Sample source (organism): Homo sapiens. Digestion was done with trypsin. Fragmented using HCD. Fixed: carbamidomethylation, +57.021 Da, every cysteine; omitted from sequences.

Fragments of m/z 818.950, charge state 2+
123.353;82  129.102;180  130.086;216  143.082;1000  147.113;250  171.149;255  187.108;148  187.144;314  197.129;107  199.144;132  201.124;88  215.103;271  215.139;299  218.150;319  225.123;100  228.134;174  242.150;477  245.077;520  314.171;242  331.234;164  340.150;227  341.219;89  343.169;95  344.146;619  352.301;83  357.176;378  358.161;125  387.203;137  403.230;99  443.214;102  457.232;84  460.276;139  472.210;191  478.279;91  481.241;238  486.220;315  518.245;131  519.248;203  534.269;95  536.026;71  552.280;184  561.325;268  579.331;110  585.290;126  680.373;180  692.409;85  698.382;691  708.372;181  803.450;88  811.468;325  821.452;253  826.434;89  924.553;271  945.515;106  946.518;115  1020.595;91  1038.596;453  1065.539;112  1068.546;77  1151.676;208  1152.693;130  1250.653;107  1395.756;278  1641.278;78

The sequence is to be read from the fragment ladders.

Charge 2+ and m/z 818.950 put the neutral mass of the precursor at 1635.885 Da.

The y ions, taken from the C-terminus, build up from water plus a proton (19.018):
y1 147.113: +128.095 = K
y2 218.150: +71.037 = A
y3 331.234: +113.084 = L/I
y4 460.276: +129.042 = E
y5 561.325: +101.049 = T
y6 698.382: +137.057 = H
y7 811.468: +113.086 = L/I
y8 924.553: +113.085 = L/I
y9 1038.596: +114.043 = N
y10 1151.676: +113.080 = L/I
y12 1395.756: +244.080 = perhaps D + E, or M(+15.99) + P (order unknown)
From the final y ion to the whole peptide (MH+): 241.14 = perhaps L/I + Q (order unknown)

In the b series, reading runs from the N-terminus and begins at a proton (1.007):
b ion 143.082: +142.075 = maybe A + A
b ion 242.150: +99.068 = V
b ion 357.176: +115.026 = D
b ion 486.220: +129.044 = E
b ion 826.434: +340.214 = unidentified residues

Combined: [142.075 Da]VDELNLLHTELAK. These steps give only the mass of each gap. L is written for L/I.

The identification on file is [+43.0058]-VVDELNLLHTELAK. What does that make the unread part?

The gap of 142.075 is [+43.0058]-V, calculated 142.074.
Whole peptide: calculated 1635.883 Da, measured 1635.885.

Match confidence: confident, 99%
Peak labels:
- 129.102: y1-H2O
- 130.086: y1-NH3
- 143.082: b1
- 147.113: y1
- 187.108: int(VD-CO)
- 201.124: y2-NH3
- 215.103: int(VD)
- 218.150: y2
- 228.134: int(LN)
- 242.150: b2
- 245.077: int(DE)
- 314.171: int(ELA)
- 331.234: y3
- 340.150: int(DEL-H2O)
- 341.219: int(LNL)
- 344.146: int(VDE)
- 357.176: b3
- 358.161: int(DEL)
- 457.232: int(VDEL)
- 460.276: y4
- 478.279: int(NLLH)
- 481.241: int(LHTE)
- 486.220: b4
- 561.325: y5
- 680.373: y6-H2O
- 698.382: y6
- 811.468: y7
- 826.434: b7
- 924.553: y8
- 1038.596: y9
- 1151.676: y10
- 1395.756: y12